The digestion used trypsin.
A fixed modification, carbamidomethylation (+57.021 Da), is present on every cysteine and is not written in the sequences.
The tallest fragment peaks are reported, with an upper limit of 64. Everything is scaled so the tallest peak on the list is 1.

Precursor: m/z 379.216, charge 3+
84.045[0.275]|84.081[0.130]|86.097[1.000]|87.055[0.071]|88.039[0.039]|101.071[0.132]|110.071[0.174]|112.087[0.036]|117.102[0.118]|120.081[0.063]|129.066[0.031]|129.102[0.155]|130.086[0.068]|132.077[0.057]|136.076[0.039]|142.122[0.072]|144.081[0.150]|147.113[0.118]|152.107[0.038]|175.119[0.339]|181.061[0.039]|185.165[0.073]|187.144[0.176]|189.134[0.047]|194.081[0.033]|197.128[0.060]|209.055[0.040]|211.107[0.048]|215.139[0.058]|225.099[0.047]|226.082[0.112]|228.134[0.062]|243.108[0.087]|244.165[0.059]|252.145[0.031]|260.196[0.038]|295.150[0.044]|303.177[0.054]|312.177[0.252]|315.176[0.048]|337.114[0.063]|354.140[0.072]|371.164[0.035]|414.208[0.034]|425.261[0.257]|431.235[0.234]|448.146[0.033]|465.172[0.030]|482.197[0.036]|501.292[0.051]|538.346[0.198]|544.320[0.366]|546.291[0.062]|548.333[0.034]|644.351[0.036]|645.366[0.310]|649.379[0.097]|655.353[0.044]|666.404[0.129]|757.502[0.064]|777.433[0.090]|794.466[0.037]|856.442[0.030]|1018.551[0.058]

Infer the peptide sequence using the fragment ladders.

The precursor is at m/z 379.216, its charge is 3+, and its neutral mass is 1134.626 Da.

Reading from the C-terminal end, the y series starts at water plus a proton (19.018):
y1 175.119: +156.101 = R
y2 312.177: +137.058 = H
y3 425.261: +113.084 = L/I
y4 538.346: +113.085 = L/I
y5 666.404: +128.058 = Q
y6 794.466: +128.062 = Q
Subtracting the last y ion from MH+: 341.17 = a gap (residues unknown)

Reading, N- to C-terminus: <341.17>QQLLHR (unresolved stretches are given as masses). Leu and Ile weigh the same, so both are written L.

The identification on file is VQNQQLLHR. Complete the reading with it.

341.17 = VQN (calculated 341.170)
Whole peptide: calculated 1134.626 Da, measured 1134.626.

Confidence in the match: 0.99
Peak labels: [(175.12, "y1"), (312.18, "y2"), (425.26, "y3"), (538.35, "y4"), (666.40, "y5"), (794.47, "y6"), (228.13, "b2"), (295.15, "y2-NH3"), (649.38, "y5-NH3"), (777.43, "y6-NH3"), (211.11, "b2-NH3"), (371.16, "internal QNQ"), (84.05, "Q-NH3 immonium"), (86.10, "L/I immonium"), (87.06, "N immonium"), (101.07, "Q immonium"), (110.07, "H immonium"), (112.09, "R-NH3 immonium")]